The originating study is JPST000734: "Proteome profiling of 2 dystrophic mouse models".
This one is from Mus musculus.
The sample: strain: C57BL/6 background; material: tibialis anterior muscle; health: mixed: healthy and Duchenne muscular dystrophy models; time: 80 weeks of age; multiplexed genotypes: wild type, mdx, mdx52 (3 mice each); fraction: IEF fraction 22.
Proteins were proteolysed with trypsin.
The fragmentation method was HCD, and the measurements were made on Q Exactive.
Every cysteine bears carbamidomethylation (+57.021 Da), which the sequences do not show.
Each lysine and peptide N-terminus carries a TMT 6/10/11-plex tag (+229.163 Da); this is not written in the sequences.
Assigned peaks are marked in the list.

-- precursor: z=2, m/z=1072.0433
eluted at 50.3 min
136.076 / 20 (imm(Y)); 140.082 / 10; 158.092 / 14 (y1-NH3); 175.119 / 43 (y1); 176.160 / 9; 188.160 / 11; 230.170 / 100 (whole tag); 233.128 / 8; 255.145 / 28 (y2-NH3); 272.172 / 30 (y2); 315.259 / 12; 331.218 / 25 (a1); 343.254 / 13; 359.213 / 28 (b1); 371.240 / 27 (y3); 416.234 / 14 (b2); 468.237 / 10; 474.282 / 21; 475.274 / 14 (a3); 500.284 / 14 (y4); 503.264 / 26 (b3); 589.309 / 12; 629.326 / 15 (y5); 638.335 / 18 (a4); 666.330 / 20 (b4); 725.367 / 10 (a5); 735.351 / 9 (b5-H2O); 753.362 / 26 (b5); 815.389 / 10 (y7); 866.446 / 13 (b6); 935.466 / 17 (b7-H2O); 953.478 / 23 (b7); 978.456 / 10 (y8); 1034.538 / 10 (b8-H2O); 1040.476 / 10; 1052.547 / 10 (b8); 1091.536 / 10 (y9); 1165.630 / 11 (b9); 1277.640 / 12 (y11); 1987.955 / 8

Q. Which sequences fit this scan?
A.
  EGSYSISVLYGEEEVPR - high, 99%